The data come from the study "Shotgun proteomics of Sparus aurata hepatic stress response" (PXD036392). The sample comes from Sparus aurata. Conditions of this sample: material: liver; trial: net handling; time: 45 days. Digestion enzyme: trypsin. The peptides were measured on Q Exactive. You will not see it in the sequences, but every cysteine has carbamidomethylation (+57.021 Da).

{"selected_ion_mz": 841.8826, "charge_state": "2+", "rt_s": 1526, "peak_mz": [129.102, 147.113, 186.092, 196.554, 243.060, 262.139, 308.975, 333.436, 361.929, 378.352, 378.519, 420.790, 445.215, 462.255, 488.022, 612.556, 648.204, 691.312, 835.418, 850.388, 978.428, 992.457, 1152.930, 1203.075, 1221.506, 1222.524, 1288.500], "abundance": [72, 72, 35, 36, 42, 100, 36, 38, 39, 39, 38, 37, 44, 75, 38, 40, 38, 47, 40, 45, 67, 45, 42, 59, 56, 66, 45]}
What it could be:
1. RFGSGGESAEQDSLDK, 90%
Molecular formula: C68H107N21O29; Calculated mass: 1681.7544 Da; Explained intensity: 40%; Protein match: Glutamate receptor (si:ch211-251b21.1, A0A671XX64); Residues: 443-458; Protein's organism: Sparus aurata; Order not shown by the fragments: R1-E7, S8-E10, Q11-D12, S13-L14
Marked peaks: y2 (262.139), y4 (462.255), y1-H2O (129.102), y1 (147.113), b10 (978.428), b12 (1221.506), b7 (691.312), y9 (992.457)